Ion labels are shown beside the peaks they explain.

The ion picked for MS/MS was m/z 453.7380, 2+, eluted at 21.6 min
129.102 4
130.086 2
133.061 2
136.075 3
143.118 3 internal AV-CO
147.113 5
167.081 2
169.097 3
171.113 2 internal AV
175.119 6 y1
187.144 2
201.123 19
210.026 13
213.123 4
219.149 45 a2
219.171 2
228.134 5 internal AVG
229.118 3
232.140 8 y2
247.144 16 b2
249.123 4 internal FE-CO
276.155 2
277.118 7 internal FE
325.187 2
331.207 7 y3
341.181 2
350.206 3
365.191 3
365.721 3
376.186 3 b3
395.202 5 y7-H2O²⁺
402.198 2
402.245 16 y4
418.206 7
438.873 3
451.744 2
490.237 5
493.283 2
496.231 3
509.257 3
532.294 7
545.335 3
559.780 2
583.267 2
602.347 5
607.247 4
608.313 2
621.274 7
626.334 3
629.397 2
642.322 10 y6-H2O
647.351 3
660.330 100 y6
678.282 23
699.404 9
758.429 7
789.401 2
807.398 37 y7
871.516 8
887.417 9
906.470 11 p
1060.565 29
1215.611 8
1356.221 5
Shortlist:
* VFEEAVGR: confident
Elemental formula: C40H63N11O13 | Error: +0.8 ppm | Matched intensity: 53% | Precursor neutral mass: 905.461 Da | Order not fixed by the main ion series: none

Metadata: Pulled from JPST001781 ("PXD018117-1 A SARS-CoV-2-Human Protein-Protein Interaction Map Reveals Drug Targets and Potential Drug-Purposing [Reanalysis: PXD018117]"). The proteins were cleaved with trypsin. Acquisition was done on Q Exactive Plus.